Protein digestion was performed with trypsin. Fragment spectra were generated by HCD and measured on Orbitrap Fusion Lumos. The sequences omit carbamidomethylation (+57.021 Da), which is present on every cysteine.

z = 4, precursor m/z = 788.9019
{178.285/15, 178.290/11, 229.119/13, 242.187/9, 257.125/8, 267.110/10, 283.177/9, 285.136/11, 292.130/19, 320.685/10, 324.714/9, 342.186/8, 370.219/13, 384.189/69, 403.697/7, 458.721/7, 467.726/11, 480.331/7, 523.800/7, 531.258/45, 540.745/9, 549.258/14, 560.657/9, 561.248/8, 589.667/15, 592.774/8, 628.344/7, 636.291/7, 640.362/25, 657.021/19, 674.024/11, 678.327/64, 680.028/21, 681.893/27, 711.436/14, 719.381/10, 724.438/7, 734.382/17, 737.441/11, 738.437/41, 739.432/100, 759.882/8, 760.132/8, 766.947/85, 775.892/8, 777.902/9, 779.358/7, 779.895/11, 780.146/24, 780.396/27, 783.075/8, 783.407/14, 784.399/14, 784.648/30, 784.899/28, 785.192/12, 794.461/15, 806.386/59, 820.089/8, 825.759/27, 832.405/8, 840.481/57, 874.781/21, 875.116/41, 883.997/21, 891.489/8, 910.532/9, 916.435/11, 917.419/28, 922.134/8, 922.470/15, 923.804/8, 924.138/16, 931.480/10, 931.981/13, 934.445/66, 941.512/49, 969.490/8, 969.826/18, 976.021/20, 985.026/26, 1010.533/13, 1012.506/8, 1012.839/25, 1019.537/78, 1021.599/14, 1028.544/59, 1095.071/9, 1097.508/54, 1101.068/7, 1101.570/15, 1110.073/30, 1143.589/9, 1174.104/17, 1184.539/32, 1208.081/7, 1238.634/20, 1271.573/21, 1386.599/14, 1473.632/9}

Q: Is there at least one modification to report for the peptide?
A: No.

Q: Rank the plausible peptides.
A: {"RPLLCVPGKPMLLGFSDSSYQQFFHEV": "99%"}

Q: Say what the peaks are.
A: 384.189 -> y3, 531.258 -> y4, 678.327 -> y5, 806.386 -> y6, 403.697 -> y6^2, 934.445 -> y7, 467.726 -> y7^2, 1097.508 -> y8, 549.258 -> y8^2, 1184.539 -> y9, 592.774 -> y9^2, 1271.573 -> y10, 636.291 -> y10^2, 1386.599 -> y11, 1473.632 -> y12, 480.331 -> b4, 640.362 -> b5, 320.685 -> b5^2, 739.432 -> b6, 370.219 -> b6^2, 1021.599 -> b9, 681.893 -> b12^2, 738.437 -> b13^2, 766.947 -> b14^2, 840.481 -> b15^2, 560.657 -> b15^3, 883.997 -> b16^2, 589.667 -> b16^3, 941.512 -> b17^2, 985.026 -> b18^2, 657.021 -> b18^3, 1028.544 -> b19^2, 1110.073 -> b20^2, 1174.104 -> b21^2, 783.075 -> b21^3, 825.759 -> b22^3, 874.781 -> b23^3, 923.804 -> b24^3, 969.490 -> b25^3, 1012.506 -> b26^3, 229.119 -> y2-18, 257.125 -> y4-18^2, 916.435 -> y7-18, 917.419 -> y7-17, 458.721 -> y7-18^2, 540.745 -> y8-17^2, 976.021 -> b18-18^2, 1019.537 -> b19-18^2, 1101.068 -> b20-18^2, 1101.570 -> b20-17^2, 711.436 -> a6, 784.399 -> parent-18^4, 784.648 -> parent-17^4, 267.110 -> int(HE), 283.177 -> int(PGK), 285.136 -> int(FH), 292.130 -> int(YQ), 342.186 -> int(PML), 561.248 -> int(FFHE), 783.407 -> b21^3 M+1, 784.899 -> parent-17^4 M+1, 875.116 -> b23^3 M+1, 924.138 -> b24^3 M+1, 969.826 -> b25^3 M+1, 1012.839 -> b26^3 M+1